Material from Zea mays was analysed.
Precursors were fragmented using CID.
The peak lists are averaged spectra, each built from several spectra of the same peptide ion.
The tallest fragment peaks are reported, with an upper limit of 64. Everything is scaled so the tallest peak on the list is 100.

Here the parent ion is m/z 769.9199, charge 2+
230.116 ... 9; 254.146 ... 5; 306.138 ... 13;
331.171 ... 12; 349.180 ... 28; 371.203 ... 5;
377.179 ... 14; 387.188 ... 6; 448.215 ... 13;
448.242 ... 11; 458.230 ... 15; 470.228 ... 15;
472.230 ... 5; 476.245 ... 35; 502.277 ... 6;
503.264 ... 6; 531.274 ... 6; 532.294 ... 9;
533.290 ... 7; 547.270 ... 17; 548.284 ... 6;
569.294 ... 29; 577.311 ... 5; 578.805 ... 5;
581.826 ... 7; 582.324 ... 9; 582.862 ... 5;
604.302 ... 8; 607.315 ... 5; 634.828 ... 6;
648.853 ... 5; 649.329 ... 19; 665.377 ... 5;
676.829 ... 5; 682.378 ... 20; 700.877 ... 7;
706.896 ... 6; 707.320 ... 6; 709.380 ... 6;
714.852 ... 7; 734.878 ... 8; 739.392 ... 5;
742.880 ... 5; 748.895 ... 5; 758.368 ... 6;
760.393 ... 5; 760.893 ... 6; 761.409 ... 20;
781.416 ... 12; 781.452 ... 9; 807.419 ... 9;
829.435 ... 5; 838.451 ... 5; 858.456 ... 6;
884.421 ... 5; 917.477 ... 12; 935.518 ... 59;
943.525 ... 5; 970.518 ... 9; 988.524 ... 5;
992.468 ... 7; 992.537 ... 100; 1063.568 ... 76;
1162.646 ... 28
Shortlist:
#1 ATGFVAGPGVLVGEHK (almost certain, 99%)
PTMs: none | Calculated monoisotopic mass: 1537.8253 Da | Cleavages seen: 10 of 15 | Residues whose order the peaks leave open: A1-G3, G13-K16
Assigned peaks: 470.228 (y4), 569.294 (y5), 682.378 (y6), 781.452 (y7), 838.451 (y8), 935.518 (y9), 992.537 (y10), 1063.568 (y11), 532.294 (y11(2+)), 1162.646 (y12), 581.826 (y12(2+)), 230.116 (b3), 377.179 (b4), 476.245 (b5), 547.270 (b6), 604.302 (b7), 758.368 (b9), 970.518 (b11), 458.230 (b5-H2O), 349.180 (a4), 448.242 (a5), 760.893 (p-H2O(2+)), 761.409 (p-NH3(2+)), 254.146 (int. PGV), 306.138 (int. TGF), 582.324 (y12(2+) M+1)